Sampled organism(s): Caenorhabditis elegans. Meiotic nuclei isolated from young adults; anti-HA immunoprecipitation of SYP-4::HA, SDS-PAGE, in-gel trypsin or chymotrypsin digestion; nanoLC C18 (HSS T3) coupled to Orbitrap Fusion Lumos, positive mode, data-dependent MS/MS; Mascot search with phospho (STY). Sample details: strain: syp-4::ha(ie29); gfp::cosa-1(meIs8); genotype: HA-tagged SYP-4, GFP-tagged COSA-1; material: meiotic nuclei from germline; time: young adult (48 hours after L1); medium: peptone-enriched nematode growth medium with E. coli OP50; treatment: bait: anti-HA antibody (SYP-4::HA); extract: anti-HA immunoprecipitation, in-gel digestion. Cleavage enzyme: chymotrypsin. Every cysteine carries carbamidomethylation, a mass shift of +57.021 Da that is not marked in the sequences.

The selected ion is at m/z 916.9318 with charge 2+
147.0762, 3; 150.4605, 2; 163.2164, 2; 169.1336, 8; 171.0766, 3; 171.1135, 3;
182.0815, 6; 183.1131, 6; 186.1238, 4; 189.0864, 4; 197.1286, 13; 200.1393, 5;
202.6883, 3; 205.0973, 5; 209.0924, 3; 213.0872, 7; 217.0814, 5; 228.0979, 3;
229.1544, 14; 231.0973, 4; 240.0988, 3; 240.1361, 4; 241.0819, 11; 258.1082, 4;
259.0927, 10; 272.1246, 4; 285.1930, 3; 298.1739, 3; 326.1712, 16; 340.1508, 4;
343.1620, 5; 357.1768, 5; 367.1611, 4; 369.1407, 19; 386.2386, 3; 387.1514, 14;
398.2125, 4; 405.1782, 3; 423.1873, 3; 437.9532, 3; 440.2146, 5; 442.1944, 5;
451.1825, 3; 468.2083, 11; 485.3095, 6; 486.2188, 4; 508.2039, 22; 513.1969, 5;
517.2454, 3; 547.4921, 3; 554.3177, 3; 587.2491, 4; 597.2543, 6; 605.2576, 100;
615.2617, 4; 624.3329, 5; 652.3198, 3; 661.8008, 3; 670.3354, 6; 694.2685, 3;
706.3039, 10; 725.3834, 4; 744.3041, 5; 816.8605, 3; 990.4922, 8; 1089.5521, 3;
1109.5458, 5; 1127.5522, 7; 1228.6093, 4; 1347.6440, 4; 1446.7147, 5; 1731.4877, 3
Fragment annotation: {"y1": 182.0815, "y5": 508.2039, "y6": 605.2576, "y7": 706.3039, "y10": 990.4922, "y11": 1089.5521, "y13": 1347.6440, "y14": 1446.7147, "b2": 259.0927, "b3": 387.1514, "b4": 486.2188, "b5": 615.2617, "b6": 744.3041, "b10": 1127.5522, "b11": 1228.6093, "y6-18": 587.2491, "b2-18": 241.0819, "b3-18": 369.1407, "b4-18": 468.2083, "b5-18": 597.2543, "b10-18": 1109.5458, "a2": 231.0973, "GK internal": 186.1238, "PD internal": 213.0872, "EQ-18 internal": 240.0988, "EQ internal": 258.1082, "VGK internal": 285.1930, "VTP internal": 298.1739, "EQV internal": 357.1768, "PPDG internal": 367.1611, "GKVT internal": 386.2386}
What it could be:
1. EEQVEEVGKVTPPDGGY, probability 0.99
Formula: C79H121N19O31
Theoretical neutral mass: 1831.8476 Da
Precursor mass error: +0.8 ppm
Explained intensity: 61%
Backbone bonds with an ion: 10 of 16
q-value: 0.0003
Source protein: Major facilitator superfamily (MFS) profile domain-containing protein (mct-2, Q9UAT3)
Organism: Caenorhabditis elegans
Precursor neutral mass: 1831.849 Da